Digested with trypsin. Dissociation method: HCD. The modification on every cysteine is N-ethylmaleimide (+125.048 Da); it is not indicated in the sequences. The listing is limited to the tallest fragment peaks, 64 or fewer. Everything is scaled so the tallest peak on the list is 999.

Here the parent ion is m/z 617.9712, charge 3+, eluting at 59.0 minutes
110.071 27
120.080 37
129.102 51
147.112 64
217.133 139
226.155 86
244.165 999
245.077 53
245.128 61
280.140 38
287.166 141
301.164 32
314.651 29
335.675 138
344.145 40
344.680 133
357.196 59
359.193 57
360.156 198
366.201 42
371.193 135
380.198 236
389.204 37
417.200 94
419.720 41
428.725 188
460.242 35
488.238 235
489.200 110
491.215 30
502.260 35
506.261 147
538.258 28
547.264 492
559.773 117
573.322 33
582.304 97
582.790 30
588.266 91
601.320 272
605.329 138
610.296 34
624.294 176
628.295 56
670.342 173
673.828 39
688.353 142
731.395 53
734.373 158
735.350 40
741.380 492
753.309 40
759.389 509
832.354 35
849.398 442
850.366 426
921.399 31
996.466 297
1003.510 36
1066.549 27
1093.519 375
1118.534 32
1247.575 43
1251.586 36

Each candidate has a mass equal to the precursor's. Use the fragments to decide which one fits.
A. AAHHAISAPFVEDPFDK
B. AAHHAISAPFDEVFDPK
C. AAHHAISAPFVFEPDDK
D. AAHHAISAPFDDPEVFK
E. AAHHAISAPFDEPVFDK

Answer: B, AAHHAISAPFDEVFDPK. Matched ions (b and y): 21 for A, 28 for B, 19 for C, 22 for D and 25 for E.

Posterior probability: 99%
Ions assigned:
244.165 → y2
759.389 → b8
547.264 → y9^2+
741.380 → b8-H2O
849.398 → y7
1093.519 → y9
996.466 → y8
601.320 → b6
380.198 → b8^2+
488.238 → b5
360.156 → int. PFD
428.725 → b9^2+
624.294 → b12^2+
670.342 → b7-H2O
734.373 → y6
506.261 → y4
688.353 → b7
217.133 → int. PF-CO
335.675 → b7-H2O^2+
605.329 → y5
371.193 → b8-H2O^2+
344.680 → b7^2+
559.773 → b11^2+
489.200 → int. PFDE
417.200 → b4
588.266 → int. PFDEV
226.155 → y2-H2O
147.112 → y1
245.128 → int. PF
359.193 → y3
245.077 → int. DE
731.395 → a8
129.102 → y1-H2O
1247.575 → b12
419.720 → b9-H2O^2+
344.145 → int. DEV
673.828 → b13^2+
280.140 → b3
389.204 → a4
120.080 → immonium F
1003.510 → b10
1251.586 → y11
460.242 → a5
502.260 → b10^2+
573.322 → a6
301.164 → b6^2+
1118.534 → b11
491.215 → int. FDEV
538.258 → y9-H2O^2+
110.071 → immonium H